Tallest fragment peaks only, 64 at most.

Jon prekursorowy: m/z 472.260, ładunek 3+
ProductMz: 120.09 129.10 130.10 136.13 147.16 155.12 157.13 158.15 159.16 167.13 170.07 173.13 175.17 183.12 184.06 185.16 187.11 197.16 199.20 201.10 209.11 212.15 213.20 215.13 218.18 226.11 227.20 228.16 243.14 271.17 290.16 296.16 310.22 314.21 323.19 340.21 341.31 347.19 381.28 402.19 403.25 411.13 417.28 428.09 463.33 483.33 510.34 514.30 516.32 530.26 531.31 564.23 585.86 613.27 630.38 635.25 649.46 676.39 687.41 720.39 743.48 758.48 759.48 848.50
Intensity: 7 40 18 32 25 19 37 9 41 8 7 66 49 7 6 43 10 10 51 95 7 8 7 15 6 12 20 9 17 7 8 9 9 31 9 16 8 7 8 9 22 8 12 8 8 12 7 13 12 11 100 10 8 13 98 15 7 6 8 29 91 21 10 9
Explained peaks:
  147.16 y1 +K
  218.18 y2 +A
  347.19 y3 +E
  564.23 y5 +GC(cam)
  635.25 y6 +A
  483.33 b5
  129.10 y1-H2O
  649.46 b7-H2O
  417.28 b9-H2O 2+
  271.17 a3
Putative IDs: {"KVAALPSLAGC(cam)EAK": "confident"}
Modifications: carbamidomethylation on C11
Chemical formula: C61H107N17O19S
Calculated mass: 1413.7650 Da
Explained intensity: 11%
Cleavages seen: 6 of 13
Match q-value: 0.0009
Organism: Prymnesium parvum
Neutral mass: 1413.758 Da
Order taken from the database: K1-L5, P6-L8, G10-C11

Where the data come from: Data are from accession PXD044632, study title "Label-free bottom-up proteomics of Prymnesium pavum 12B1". This one is from Prymnesium parvum. The proteins underwent trypsin digestion. MS/MS on Orbitrap Fusion, fragmentation by HCD. MS2 resolution: low (0.5 m/z tolerance).